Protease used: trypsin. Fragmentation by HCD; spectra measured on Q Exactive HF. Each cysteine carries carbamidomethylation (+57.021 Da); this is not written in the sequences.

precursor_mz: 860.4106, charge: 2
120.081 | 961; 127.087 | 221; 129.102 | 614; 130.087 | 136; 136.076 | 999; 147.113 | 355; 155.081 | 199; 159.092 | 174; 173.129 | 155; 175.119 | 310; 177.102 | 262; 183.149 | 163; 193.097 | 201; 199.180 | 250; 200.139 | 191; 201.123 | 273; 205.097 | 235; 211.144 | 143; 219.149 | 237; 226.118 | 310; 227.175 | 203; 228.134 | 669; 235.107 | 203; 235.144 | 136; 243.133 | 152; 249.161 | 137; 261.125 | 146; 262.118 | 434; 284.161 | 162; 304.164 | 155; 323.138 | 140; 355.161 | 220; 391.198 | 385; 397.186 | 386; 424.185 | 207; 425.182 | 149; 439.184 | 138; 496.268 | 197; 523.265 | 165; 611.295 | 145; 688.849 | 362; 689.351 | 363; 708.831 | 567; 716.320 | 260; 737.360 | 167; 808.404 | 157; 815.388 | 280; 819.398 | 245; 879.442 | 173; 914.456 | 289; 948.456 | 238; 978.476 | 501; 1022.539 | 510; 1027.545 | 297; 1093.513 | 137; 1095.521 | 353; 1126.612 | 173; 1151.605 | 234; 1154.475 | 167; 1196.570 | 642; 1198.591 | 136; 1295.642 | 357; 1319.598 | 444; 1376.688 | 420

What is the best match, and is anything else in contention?
* GFGYVTFEDEESVLK	firm

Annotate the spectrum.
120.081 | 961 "imm F"; 127.087 | 221 "?"; 129.102 | 614 "y1-H2O"; 130.087 | 136 "y1-NH3"; 136.076 | 999 "imm Y"; 147.113 | 355 "y1"; 155.081 | 199 "?"; 159.092 | 174 "?"; 173.129 | 155 "?"; 175.119 | 310 "?"; 177.102 | 262 "a2"; 183.149 | 163 "?"; 193.097 | 201 "?"; 199.180 | 250 "?"; 200.139 | 191 "?"; 201.123 | 273 "?"; 205.097 | 235 "b2"; 211.144 | 143 "?"; 219.149 | 237 "?"; 226.118 | 310 "?"; 227.175 | 203 "?"; 228.134 | 669 "?"; 235.107 | 203 "?"; 235.144 | 136 "?"; 243.133 | 152 "?"; 249.161 | 137 "?"; 261.125 | 146 "?"; 262.118 | 434 "b3"; 284.161 | 162 "?"; 304.164 | 155 "?"; 323.138 | 140 "?"; 355.161 | 220 "?"; 391.198 | 385 "?"; 397.186 | 386 "a4"; 424.185 | 207 "?"; 425.182 | 149 "b4"; 439.184 | 138 "?"; 496.268 | 197 "?"; 523.265 | 165 "?"; 611.295 | 145 "?"; 688.849 | 362 "?"; 689.351 | 363 "?"; 708.831 | 567 "?"; 716.320 | 260 "?"; 737.360 | 167 "?"; 808.404 | 157 "?"; 815.388 | 280 "?"; 819.398 | 245 "?"; 879.442 | 173 "?"; 914.456 | 289 "?"; 948.456 | 238 "y8"; 978.476 | 501 "?"; 1022.539 | 510 "?"; 1027.545 | 297 "?"; 1093.513 | 137 "?"; 1095.521 | 353 "y9"; 1126.612 | 173 "?"; 1151.605 | 234 "?"; 1154.475 | 167 "?"; 1196.570 | 642 "y10"; 1198.591 | 136 "?"; 1295.642 | 357 "y11"; 1319.598 | 444 "?"; 1376.688 | 420 "?"